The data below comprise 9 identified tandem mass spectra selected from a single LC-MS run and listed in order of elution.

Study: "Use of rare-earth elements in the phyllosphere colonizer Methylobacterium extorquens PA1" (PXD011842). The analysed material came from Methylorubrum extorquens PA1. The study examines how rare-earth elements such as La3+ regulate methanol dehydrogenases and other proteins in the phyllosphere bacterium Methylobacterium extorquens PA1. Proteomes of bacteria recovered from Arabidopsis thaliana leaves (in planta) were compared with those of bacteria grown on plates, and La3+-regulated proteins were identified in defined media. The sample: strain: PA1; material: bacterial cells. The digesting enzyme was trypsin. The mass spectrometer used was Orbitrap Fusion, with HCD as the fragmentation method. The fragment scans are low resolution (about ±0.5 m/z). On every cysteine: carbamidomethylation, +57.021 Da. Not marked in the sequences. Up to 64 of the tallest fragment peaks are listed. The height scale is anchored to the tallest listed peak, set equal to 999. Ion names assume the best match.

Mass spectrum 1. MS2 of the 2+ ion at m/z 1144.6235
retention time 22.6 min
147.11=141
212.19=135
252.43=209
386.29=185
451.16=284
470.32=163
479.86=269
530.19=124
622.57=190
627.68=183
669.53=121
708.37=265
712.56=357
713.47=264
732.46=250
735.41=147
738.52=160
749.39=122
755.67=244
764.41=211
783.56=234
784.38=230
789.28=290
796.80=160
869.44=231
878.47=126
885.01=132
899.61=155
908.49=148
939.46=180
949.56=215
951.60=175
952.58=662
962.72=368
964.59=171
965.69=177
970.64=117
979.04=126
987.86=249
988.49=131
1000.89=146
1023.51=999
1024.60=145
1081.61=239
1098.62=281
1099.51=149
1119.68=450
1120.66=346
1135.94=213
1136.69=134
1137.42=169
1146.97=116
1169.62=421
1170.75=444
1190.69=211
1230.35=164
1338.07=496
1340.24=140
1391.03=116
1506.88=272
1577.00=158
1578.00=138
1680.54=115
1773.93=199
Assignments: 147.11 y1, 386.29 y4, 627.68 b5, 669.53 b14^2, 712.56 y8, 738.52 b6-NH3, 755.67 b6, 783.56 y9, 789.28 b17^2, 899.61 b8, 951.60 y11, 952.58 b9-H2O, 970.64 b9, 987.86 b22^2, 1023.51 b23^2, 1081.61 b11-NH3, 1098.62 b11, 1099.51 b11 M+1, 1119.68 y13, 1120.66 y13 M+1, 1135.94 precursor-H2O^2, 1169.62 b12, 1190.69 y14, 1338.07 b14, 1577.00 b17, 1578.00 b17 M+1
Putative IDs:
1. KKLEQQGSAGAAPAPAAPAASAAPK [99%]

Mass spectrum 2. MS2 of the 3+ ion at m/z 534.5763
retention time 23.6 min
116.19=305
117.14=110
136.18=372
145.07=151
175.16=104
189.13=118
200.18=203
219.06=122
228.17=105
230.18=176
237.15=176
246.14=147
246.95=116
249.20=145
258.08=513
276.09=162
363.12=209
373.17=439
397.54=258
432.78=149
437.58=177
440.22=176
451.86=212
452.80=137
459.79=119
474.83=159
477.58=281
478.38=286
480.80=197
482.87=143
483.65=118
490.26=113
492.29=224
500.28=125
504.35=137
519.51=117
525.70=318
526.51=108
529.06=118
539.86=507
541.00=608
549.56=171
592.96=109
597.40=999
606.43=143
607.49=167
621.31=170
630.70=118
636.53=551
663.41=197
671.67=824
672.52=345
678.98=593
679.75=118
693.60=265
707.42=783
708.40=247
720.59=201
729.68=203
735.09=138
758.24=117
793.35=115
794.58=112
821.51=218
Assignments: 116.19 y1, 136.18 imm(Y), 145.07 b2, 228.17 b3-H2O, 246.14 b3, 258.08 y2-H2O, 276.09 y2, 373.17 y3, 492.29 y4-H2O, 504.35 b5-H2O, 541.00 y10^2, 597.40 y11^2, 678.98 y12^2, 729.68 y13^2, 758.24 y14^2
Putative IDs:
1. SGTYLGNDGARHPCP [99%]

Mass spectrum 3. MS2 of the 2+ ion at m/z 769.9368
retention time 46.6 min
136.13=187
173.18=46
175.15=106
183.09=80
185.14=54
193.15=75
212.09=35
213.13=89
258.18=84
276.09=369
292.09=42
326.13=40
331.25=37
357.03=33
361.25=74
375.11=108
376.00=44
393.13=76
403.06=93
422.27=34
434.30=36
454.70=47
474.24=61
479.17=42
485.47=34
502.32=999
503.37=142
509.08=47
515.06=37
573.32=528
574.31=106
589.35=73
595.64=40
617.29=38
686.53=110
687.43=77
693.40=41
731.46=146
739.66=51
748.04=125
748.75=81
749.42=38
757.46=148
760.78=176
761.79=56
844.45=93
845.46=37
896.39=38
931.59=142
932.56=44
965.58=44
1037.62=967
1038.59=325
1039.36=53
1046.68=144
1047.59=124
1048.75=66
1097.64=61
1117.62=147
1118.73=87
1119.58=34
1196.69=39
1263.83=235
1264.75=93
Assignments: 175.15 y1, 185.14 a2, 213.13 b2, 258.18 y2-H2O, 276.09 y2, 326.13 b3, 502.32 y4, 503.37 y4 M+1, 617.29 y5, 749.42 b8-NH3, 760.78 precursor-H2O^2, 1037.62 b10, 1038.59 b10 M+1, 1097.64 y10-NH3, 1117.62 b11-NH3, 1118.73 b11-NH3 M+1, 1196.69 y11-NH3, 1263.83 b12, 1264.75 b12 M+1
Putative IDs:
1. VILVGNLGRDPETR [90%]

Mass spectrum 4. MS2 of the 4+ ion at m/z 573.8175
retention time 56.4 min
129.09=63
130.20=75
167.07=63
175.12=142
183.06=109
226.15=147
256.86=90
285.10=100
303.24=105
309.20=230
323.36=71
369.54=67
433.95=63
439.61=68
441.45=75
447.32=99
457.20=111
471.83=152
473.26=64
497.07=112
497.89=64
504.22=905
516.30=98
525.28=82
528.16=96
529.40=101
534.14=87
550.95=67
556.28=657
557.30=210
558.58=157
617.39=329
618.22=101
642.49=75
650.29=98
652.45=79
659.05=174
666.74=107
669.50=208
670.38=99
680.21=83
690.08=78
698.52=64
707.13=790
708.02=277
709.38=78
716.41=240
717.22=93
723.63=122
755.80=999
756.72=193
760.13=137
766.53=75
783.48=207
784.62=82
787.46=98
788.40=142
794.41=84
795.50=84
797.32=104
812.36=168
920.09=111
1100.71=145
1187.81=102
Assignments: 175.12 y1, 285.10 b2, 303.24 y2, 309.20 y6^2, 439.61 y13^3, 457.20 b4, 471.83 y14^3, 504.22 y15^3, 550.95 y11^2, 556.28 b5, 557.30 b5 M+1, 617.39 y6, 618.22 y6 M+1, 669.50 b6, 670.38 b6 M+1, 707.13 y14^2, 716.41 y7, 717.22 y7 M+1, 755.80 y15^2, 766.53 b7-NH3, 783.48 b7, 784.62 b7 M+1, 787.46 y8, 812.36 y16^2, 1100.71 y11, 1187.81 y12
Putative IDs:
1. HFTAVINPPQSSILAVGAGEKR [99%]

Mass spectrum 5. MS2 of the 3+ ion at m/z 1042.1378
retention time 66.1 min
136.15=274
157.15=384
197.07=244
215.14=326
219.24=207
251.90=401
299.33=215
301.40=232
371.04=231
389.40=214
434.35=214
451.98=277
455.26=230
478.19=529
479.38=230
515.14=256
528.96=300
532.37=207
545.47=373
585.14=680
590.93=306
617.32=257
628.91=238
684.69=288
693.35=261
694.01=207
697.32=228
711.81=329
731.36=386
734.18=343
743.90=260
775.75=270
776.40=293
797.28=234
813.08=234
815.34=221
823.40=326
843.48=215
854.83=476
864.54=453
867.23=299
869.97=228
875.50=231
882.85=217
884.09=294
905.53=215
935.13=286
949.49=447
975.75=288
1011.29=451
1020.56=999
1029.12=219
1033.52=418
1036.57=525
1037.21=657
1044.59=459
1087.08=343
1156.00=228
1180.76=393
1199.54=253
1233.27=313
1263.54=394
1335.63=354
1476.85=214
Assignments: 136.15 imm(Y), 157.15 y1-H2O, 251.90 y4^2, 478.19 b4, 479.38 b4 M+1, 528.96 y10^2, 617.32 y5, 628.91 y12^2, 693.35 y13^2, 697.32 y6-NH3, 731.36 b12^2, 813.08 b13^2, 935.13 b15^2, 949.49 y17^2, 1199.54 y21^2 or a10
Putative IDs:
1. YAGWYSVRDEAYYDEAETALGPDGNRR [90%]

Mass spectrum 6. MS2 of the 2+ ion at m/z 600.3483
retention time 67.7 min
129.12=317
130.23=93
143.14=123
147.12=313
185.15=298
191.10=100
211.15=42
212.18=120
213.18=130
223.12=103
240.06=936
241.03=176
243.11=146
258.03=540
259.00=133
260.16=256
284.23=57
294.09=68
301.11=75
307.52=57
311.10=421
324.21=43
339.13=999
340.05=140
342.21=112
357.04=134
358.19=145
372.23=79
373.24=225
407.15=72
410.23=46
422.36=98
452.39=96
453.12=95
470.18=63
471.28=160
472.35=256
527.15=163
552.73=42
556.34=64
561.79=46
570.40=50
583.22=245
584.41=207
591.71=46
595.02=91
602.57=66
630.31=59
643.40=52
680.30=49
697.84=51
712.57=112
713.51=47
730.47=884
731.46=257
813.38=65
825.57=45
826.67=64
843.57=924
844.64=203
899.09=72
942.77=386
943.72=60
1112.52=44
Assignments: 129.12 y1-H2O, 147.12 y1, 240.06 b2-H2O, 243.11 y2-NH3, 258.03 b2, 260.16 y2, 301.11 y5^2, 339.13 b3-H2O, 357.04 b3, 373.24 y3, 422.36 y7^2, 452.39 b4-H2O, 453.12 b4-NH3, 470.18 b4, 472.35 y4, 730.47 y6, 731.46 y6 M+1, 825.57 y7-H2O, 843.57 y7, 844.64 y7 M+1, 942.77 y8, 943.72 y8 M+1
Putative IDs:
1. EQVIEEVLLK [99%]

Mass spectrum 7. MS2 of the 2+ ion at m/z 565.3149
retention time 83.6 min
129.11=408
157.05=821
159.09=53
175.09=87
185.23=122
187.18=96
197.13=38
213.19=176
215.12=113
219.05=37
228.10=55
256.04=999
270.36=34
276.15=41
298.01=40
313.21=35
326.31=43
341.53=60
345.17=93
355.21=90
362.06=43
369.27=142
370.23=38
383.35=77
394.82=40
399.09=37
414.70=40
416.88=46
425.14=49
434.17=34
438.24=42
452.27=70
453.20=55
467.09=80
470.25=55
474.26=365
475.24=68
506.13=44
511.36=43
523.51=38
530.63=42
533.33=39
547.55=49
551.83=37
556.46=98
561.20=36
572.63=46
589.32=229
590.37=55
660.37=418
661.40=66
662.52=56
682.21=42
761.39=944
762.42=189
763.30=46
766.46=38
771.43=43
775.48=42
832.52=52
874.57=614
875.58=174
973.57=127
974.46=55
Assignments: 129.11 a2, 157.05 b2, 175.09 y1, 228.10 a3, 256.04 b3, 355.21 b4, 474.26 y4, 475.24 y4 M+1, 556.46 precursor-H2O^2, 775.48 y7, 874.57 y8, 875.58 y8 M+1, 973.57 y9, 974.46 y9 M+1
Putative IDs:
1. GVVVEATGELR [99%]

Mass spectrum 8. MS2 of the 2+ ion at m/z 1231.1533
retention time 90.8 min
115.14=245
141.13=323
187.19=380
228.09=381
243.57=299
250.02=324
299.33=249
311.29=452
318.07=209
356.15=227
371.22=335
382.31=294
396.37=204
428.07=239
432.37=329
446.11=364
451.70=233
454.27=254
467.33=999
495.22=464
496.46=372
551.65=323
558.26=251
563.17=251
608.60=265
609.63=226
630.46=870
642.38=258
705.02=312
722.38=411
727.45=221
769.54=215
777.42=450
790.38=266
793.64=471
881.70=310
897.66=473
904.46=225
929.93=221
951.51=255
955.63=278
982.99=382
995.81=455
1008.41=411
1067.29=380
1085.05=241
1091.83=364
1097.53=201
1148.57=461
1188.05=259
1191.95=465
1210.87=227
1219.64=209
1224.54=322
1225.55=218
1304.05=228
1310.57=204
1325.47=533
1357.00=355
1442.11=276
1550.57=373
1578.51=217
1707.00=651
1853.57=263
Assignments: 141.13 a2, 382.31 b5, 432.37 y4, 467.33 a6, 495.22 b6, 608.60 b7, 630.46 y6, 727.45 a8, 793.64 y7, 881.70 b10-H2O, 904.46 y9-NH3, 1097.53 y22^2, 1148.57 y11, 1707.00 y17
Putative IDs:
1. APVGGIIFGSGDIEINAGYPTTAIK [90%]

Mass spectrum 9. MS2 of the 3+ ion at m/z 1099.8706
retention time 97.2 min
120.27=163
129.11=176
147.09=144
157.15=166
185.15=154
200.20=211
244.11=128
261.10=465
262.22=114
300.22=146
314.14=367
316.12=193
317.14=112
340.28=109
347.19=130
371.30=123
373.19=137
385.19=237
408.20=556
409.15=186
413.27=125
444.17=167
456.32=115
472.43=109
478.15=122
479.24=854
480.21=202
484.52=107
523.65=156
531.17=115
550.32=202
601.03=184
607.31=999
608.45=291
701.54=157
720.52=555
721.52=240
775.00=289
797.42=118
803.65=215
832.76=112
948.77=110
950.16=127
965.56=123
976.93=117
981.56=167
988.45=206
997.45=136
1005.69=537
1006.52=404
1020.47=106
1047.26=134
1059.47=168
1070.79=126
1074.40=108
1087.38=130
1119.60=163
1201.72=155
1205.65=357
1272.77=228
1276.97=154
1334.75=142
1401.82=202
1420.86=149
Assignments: 129.11 y1-H2O, 147.09 y1, 157.15 a2, 185.15 b2, 244.11 y2-NH3, 261.10 y2, 314.14 b3, 408.20 y3, 409.15 y3 M+1, 413.27 b4, 456.32 a5, 479.24 y4, 480.21 y4 M+1, 550.32 y5, 607.31 y6, 608.45 y6 M+1, 720.52 y7, 721.52 y7 M+1, 981.56 b9-H2O, 1005.69 y10, 1006.52 y10 M+1, 1047.26 b21^2, 1201.72 b11, 1205.65 y12, 1420.86 y15
Putative IDs:
1. ALEVAEEKEAMAQFGSADSGASLGDILGAAFNK [99%]